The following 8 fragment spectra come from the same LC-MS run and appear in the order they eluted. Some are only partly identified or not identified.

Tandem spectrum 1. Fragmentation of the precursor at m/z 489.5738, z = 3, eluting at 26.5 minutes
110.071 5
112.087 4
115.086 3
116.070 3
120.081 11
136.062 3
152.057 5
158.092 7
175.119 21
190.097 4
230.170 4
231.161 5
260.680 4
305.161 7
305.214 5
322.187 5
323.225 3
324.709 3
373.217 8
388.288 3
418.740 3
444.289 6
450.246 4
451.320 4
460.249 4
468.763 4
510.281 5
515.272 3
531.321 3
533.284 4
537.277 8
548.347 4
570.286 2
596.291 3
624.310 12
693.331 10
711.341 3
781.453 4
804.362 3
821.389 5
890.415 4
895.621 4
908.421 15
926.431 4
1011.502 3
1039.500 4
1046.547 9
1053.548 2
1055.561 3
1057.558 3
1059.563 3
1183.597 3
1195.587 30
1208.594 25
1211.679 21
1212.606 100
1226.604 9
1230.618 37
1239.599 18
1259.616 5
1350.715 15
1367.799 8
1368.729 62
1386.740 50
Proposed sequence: [+304.2071]-RSQS[+79.9663]SSQFR (confident)
Calculated monoisotopic mass: 1465.6999 Da; Error: -0.3 ppm; Matched intensity: 22%; Precursor neutral mass: 1465.700 Da
Labelled peaks:
112.087	imm(R-NH3)
120.081	imm(F)
158.092	y1-NH3
175.119	y1
231.161	b1++
305.161	y2-NH3
305.214	cleaved tag
322.187	y2
373.217	b4-H3PO4++
450.246	y3
460.249	b6-H3PO4++
531.321	b2-NH3
537.277	y4
548.347	b2
624.310	y5
693.331	y6-H3PO4
821.389	y7-H3PO4
908.421	y8-H3PO4

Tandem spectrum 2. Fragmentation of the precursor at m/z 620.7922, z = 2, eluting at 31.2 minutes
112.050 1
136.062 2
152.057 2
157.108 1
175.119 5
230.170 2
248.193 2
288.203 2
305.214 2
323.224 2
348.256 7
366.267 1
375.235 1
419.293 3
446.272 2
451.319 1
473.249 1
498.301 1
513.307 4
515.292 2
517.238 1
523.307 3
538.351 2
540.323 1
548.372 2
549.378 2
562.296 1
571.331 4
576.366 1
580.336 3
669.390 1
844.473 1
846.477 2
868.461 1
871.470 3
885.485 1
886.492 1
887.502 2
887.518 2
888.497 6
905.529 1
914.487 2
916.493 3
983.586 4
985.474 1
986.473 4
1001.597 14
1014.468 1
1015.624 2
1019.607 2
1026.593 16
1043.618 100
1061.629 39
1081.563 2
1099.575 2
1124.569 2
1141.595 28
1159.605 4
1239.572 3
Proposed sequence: [+304.2071]-S[+79.9663]RS[+79.9663]ASLR (fairly confident)
Calculated monoisotopic mass: 1239.5699 Da; Error: -0.0 ppm; Matched intensity: 5%; Precursor neutral mass: 1239.570 Da
Labelled peaks:
157.108	y1-H2O
175.119	y1
288.203	y2
305.214	cleaved tag
375.235	y3
446.272	y4
515.292	y5-H3PO4

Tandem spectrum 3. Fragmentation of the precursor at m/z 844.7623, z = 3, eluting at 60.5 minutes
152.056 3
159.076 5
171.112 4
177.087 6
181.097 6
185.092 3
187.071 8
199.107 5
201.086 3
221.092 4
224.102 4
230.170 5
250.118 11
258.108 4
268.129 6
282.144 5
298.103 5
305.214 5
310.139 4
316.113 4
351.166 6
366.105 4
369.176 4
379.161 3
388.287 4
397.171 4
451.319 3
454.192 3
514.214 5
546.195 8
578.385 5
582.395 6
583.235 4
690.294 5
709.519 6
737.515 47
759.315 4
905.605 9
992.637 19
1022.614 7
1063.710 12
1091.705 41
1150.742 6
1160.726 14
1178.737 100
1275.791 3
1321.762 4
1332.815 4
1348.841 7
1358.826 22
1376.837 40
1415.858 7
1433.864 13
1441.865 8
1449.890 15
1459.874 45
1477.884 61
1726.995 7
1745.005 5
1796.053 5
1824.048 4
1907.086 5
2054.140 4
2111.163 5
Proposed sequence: [+304.2071]-K[+304.2071]PASVSPTTPTS[+79.9663]PTEGEAS (fairly confident); or [+304.2071]-K[+304.2071]PASVSPTTPT[+79.9663]SPTEGEAS (doubtful)
Positional isomers that this scan does not fully resolve.
Calculated monoisotopic mass: 2531.2653 Da; Error: -0.1 ppm; Matched intensity: 76%; Precursor neutral mass: 2531.265 Da
Labelled peaks, assuming the first:
159.076	y2-H2O
171.112	int PT-CO
177.087	y2
181.097	int PT-H2O
185.092	int SP
187.071	int EG
199.107	int PT
201.086	int EA
258.108	int GEA
298.103	int EGE-H2O
305.214	cleaved tag
316.113	int EGE
366.105	int PTS[+79.9663]
514.214	int PTEGE
690.294	y7
709.519	a1
737.515	b1
759.315	y8-H3PO4
905.605	b3
992.637	b4
1063.710	a5
1091.705	b5
1150.742	a6
1160.726	b6-H2O
1178.737	b6
1275.791	b7
1348.841	a8
1358.826	b8-H2O
1376.837	b8
1449.890	a9
1459.874	b9-H2O
1477.884	b9
1745.005	b12-H3PO4

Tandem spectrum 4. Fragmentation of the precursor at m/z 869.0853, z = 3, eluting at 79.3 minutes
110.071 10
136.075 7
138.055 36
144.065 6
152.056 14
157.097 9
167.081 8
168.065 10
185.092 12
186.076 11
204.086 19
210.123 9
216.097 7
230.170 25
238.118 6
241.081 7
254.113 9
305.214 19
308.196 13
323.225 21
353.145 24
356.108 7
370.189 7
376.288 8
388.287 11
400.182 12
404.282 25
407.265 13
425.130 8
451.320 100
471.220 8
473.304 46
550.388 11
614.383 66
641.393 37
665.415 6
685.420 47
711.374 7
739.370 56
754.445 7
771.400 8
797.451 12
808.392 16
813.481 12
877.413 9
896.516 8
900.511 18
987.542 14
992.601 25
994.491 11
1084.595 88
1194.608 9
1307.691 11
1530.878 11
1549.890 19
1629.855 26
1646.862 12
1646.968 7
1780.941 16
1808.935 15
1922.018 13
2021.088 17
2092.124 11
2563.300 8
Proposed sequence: [+304.2071]-VS[+79.9663]PAS[+79.9663]SVDSNIPSSQAYK[+304.2071] (tentative); or [+304.2071]-VS[+79.9663]PASS[+79.9663]VDSNIPSSQAYK[+304.2071] (doubtful); or [+304.2071]-VS[+79.9663]PASSVDS[+79.9663]NIPSSQAYK[+304.2071] (doubtful)
Positional isomers that this scan does not fully resolve.
Precursor neutral mass: 2604.234 Da
Labelled peaks, assuming the first:
136.075	imm(Y)
157.097	int PS-CO
167.081	int PS-H2O
185.092	int PS
216.097	int SQ
305.214	cleaved tag
376.288	a1
400.182	int PSSQ
404.282	b1
451.320	y1
471.220	int PSSQA
473.304	b2-H3PO4
614.383	y2
641.393	b4-H3PO4
685.420	y3
711.374	a4
739.370	b4
808.392	b5-H3PO4
813.481	y4
900.511	y5
987.542	y6
994.491	b7-H3PO4
1084.595	y7

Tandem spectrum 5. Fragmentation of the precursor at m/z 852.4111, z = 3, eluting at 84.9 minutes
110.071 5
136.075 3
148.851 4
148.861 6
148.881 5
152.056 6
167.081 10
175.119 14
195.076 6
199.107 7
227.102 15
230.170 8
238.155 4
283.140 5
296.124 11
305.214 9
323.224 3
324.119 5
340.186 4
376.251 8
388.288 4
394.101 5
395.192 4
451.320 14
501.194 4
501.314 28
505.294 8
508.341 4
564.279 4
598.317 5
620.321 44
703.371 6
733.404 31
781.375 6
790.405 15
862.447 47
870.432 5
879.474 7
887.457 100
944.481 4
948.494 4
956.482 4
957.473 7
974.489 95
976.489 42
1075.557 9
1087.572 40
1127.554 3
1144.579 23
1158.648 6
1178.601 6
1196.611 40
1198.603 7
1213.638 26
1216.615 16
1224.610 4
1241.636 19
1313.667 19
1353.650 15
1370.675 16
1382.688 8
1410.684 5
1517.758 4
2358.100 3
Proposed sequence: [+304.2071]-AEDLENVS[+79.9663]PEISPSSDNIVR (confident)
Calculated monoisotopic mass: 2554.2124 Da; Error: -0.4 ppm; Matched intensity: 72%; Precursor neutral mass: 2554.211 Da
Labelled peaks:
175.119	y1
199.107	int PE-CO
227.102	int PE
305.214	cleaved tag
340.186	int PEI
376.251	b1
394.101	int S[+79.9663]PE
501.194	int PSSDN
501.314	y4
505.294	b2
620.321	b3
703.371	y6
733.404	b4
790.405	y7
862.447	b5
870.432	y8-NH3
887.457	y8
948.494	a6
956.482	y9-H2O
974.489	y9
976.489	b6
1075.557	b7
1087.572	y10
1144.579	b8-H3PO4
1198.603	y11-H2O
1216.615	y11
1241.636	b9-H3PO4
1313.667	y12
1370.675	b10-H3PO4
1382.688	y13-H3PO4

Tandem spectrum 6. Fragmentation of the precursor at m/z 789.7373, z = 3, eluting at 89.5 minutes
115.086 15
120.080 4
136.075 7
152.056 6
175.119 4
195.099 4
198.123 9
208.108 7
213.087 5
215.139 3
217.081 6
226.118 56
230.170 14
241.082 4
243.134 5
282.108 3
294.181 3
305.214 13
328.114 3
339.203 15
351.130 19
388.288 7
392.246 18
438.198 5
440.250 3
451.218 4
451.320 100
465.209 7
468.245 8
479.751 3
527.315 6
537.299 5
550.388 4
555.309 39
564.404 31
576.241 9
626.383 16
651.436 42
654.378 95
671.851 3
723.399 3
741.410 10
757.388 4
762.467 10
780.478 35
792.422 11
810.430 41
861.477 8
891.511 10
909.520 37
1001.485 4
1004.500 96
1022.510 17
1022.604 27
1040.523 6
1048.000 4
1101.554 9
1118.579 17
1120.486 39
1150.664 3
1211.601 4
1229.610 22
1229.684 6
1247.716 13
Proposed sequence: [+304.2071]-SYVSS[+79.9663]PDPQLEESLK[+304.2071] (confident)
Calculated monoisotopic mass: 2366.1904 Da; Error: -0.1 ppm; Matched intensity: 70%; Precursor neutral mass: 2366.190 Da
Labelled peaks:
136.075	imm(Y)
198.123	int PQ-CO
213.087	int PD
215.139	int LE-CO
217.081	int ES
226.118	int PQ
243.134	int LE
305.214	cleaved tag
339.203	int PQL
392.246	b1
438.198	int PDPQ
451.320	y1
468.245	int PQLE
527.315	a2
537.299	b2-H2O
555.309	b2
564.404	y2
626.383	a3
651.436	y3
654.378	b3
723.399	b4-H2O
741.410	b4
762.467	y4-H2O
780.478	y4
810.430	b5-H3PO4
891.511	y5-H2O
909.520	y5
1022.510	b7-H3PO4
1022.604	y6
1120.486	b7
1150.664	y7
1247.716	y8

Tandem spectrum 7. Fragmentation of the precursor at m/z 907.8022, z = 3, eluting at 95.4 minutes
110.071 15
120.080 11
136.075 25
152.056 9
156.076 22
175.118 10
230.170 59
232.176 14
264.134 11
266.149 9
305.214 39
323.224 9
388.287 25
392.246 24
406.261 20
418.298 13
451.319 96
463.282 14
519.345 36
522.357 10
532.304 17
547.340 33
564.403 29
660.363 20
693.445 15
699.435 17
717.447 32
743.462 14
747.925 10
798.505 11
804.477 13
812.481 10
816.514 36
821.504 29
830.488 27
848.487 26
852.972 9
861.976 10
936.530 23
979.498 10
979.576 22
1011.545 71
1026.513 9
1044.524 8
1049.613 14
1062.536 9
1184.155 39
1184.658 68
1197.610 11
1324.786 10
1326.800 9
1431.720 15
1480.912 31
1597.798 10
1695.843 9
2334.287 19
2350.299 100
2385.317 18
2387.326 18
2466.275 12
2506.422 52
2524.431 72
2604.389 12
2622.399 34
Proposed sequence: [+304.2071]-SAS[+79.9663]QS[+79.9663]SLDK[+304.2071]LDQELK[+304.2071] (tentative); or [+304.2071]-SAS[+79.9663]QSS[+79.9663]LDK[+304.2071]LDQELK[+304.2071] (tentative); or [+304.2071]-SASQS[+79.9663]S[+79.9663]LDK[+304.2071]LDQELK[+304.2071] (doubtful)
Positional isomers that this scan does not fully resolve.
Precursor neutral mass: 2720.385 Da
Labelled peaks, assuming the first:
305.214	cleaved tag
392.246	b1
451.319	y1
463.282	b2
532.304	b3-H3PO4
564.403	y2
660.363	b4-H3PO4
693.445	y3
804.477	y4-NH3
821.504	y4
936.530	y5
1049.613	y6

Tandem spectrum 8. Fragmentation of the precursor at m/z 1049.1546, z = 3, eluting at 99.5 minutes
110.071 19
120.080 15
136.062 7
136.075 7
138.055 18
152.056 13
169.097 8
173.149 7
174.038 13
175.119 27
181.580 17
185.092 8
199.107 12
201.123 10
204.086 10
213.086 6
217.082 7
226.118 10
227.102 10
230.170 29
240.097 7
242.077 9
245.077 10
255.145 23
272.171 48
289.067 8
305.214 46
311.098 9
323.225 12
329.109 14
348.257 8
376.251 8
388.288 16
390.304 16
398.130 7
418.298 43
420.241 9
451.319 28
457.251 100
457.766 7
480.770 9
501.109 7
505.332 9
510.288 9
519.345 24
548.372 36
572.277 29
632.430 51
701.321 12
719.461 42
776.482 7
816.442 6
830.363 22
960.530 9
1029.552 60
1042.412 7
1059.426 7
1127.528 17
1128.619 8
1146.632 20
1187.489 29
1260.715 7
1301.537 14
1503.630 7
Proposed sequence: [+304.2071]-LTLSGS[+79.9663]DSVILGDTTNGANDEEDGQPR (confident)
Calculated monoisotopic mass: 3144.4421 Da; Error: -0.0 ppm; Matched intensity: 56%; Precursor neutral mass: 3144.442 Da
Labelled peaks:
175.119	y1
201.123	int LS
217.082	int DT
226.118	int QP
245.077	int DE
255.145	y2-NH3
272.171	y2
305.214	cleaved tag
390.304	a1
418.298	b1
457.251	y4
519.345	b2
572.277	y5
632.430	b3
701.321	y6
719.461	b4
776.482	b5
830.363	y7
960.530	b7-H3PO4
1042.412	y9-NH3
1059.426	y9
1127.528	b8-H2O
1146.632	b9-H3PO4
1187.489	y11
1301.537	y12
1503.630	y14

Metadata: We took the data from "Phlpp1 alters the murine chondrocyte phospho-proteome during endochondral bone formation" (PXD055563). Taxon: Mus musculus. Conditions of this sample: material: chondrocytes; extract: phosphopeptide enriched (Fe-NTA); fraction: 03. The proteins underwent trypsin digestion. Analysis was carried out on Orbitrap Fusion Lumos.